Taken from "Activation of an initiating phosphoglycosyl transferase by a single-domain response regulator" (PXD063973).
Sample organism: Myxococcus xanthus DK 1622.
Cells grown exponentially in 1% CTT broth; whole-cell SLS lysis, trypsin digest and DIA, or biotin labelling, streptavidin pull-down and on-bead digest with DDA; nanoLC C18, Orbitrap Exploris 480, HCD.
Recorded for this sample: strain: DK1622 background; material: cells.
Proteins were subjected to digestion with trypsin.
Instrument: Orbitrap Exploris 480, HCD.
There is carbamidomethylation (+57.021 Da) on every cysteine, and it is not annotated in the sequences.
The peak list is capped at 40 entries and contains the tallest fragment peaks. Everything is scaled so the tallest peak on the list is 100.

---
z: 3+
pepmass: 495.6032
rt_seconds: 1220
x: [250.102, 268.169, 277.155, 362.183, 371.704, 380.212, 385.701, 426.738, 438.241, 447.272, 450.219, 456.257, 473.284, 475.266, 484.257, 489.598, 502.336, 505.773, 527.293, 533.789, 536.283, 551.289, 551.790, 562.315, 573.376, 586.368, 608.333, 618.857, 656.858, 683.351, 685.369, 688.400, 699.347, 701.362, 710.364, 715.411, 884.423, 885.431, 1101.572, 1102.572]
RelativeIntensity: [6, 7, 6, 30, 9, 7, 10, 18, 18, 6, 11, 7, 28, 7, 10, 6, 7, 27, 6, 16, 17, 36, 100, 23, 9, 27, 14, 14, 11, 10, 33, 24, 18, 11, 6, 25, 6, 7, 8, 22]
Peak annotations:
mz,ion
362.183,b3
385.701,b7^2
426.738,y7^2
447.272,a4
450.219,b8^2
456.257,y4-NH3
473.284,y4
475.266,b4
489.598,prec-H2O^3
505.773,y9^2
562.315,y10^2
586.368,y5
618.857,y11^2
715.411,y6
Best hit: (-17.03)-QHLIGTHEIGLQR - 0.99
Backbone bonds with an ion: 7 of 12
Residues the ladder does not order: Q1-H2, G5-T6, G10-R13